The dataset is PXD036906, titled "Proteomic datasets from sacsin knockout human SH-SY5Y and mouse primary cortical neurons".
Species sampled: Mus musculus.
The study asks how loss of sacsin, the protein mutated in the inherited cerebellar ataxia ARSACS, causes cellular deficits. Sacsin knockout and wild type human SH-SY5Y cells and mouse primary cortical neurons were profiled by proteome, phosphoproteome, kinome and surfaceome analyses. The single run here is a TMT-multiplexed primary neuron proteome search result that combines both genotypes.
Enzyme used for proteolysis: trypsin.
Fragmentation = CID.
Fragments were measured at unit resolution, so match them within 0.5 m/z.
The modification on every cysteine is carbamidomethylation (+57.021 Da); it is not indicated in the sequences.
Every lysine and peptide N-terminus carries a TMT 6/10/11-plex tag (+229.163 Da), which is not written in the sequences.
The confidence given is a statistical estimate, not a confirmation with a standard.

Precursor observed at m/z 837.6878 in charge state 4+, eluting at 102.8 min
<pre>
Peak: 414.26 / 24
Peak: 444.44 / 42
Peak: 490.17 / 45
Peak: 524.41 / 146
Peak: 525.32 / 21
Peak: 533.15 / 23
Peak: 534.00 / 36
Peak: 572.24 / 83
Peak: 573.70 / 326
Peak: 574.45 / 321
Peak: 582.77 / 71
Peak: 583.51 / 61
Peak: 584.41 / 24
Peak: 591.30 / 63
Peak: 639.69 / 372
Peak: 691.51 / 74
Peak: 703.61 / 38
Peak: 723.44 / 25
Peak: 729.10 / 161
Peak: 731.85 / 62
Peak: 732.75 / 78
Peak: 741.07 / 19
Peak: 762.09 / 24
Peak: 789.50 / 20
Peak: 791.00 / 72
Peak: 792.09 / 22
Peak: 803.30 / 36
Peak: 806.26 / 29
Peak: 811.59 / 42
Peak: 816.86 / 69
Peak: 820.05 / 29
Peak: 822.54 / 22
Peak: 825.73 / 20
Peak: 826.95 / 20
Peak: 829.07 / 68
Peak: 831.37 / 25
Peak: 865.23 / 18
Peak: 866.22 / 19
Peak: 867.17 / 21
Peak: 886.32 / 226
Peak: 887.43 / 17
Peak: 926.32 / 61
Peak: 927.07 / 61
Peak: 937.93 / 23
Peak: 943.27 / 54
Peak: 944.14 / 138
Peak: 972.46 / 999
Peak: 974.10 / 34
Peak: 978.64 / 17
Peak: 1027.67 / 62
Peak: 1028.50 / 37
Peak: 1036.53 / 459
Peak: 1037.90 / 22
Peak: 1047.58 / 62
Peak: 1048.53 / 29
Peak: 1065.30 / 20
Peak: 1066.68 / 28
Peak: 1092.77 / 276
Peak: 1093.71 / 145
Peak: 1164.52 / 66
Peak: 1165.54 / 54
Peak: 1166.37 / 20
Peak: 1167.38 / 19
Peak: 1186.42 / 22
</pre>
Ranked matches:
#1 LLQSCFSVLQGDPQAASEEEKPTAQR	90%
Modifications: only the fixed ones | Chemical formula: C138[13C]8H237N37[15N]2O48S | Theoretical neutral mass: 3346.7233 Da | Precursor error: -0.4 ppm | Bond coverage: 6 of 25 | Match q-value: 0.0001 | Protein match: Zinc finger ZZ-type and EF-hand domain-containing protein 1 (Zzef1, Q5SSH7) | Species: Mus musculus | Precursor neutral mass: 3346.722 Da | Residues whose order the peaks leave open: L1-C5, F6-V8, G11-D12, P13-K21, P22-R26
Assignments: 572.24 (y5); 886.32 (y14++); 972.46 (y16++); 1092.77 (y18++); 831.37 (b5); 1164.52 (b8); 639.69 (b9++); 1047.58 (b7-H2O); 729.10 (y18+++ or y11-H2O++); 1165.54 (b8 13C)